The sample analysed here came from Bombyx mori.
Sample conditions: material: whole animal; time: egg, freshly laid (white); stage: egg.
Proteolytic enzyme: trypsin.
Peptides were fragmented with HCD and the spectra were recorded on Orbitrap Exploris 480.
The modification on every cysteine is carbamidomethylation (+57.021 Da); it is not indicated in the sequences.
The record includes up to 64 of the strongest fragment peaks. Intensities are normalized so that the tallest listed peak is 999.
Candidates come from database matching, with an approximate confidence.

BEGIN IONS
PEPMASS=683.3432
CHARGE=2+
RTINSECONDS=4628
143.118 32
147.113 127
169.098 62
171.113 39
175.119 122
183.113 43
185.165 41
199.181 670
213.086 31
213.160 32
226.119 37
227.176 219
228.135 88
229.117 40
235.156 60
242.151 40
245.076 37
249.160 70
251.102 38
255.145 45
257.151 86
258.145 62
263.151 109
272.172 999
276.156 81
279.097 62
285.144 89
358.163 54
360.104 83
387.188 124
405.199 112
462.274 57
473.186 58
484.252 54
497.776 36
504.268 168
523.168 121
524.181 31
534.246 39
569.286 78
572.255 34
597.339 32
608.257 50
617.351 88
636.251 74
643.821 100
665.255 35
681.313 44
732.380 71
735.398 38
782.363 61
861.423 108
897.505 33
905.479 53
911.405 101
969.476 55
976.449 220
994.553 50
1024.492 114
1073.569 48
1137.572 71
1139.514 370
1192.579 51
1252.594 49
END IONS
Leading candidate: LLYDEDIVEEK (0.99)
Modifications: none; Elemental formula: C61H96N12O23; Theoretical neutral mass: 1364.6711 Da; Mass error: +0.5 ppm; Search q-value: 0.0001; Source protein: Eukaryotic translation initiation factor 5 (733088, Q0ZB74); Protein positions: 365-375; Measured neutral mass: 1364.672 Da
Fragment annotation: 147.113 [y1]; 199.181 [a2]; 227.176 [b2]; 258.145 [y2-H2O]; 276.156 [y2]; 358.163 [internal-EDI]; 360.104 [internal-DED]; 387.188 [y3-H2O]; 405.199 [y3]; 473.186 [internal-DEDI]; 504.268 [y4]; 523.168 [internal-YDED]; 617.351 [y5]; 732.380 [y6]; 861.423 [y7]; 976.449 [y8]; 1139.514 [y9]; 1252.594 [y10]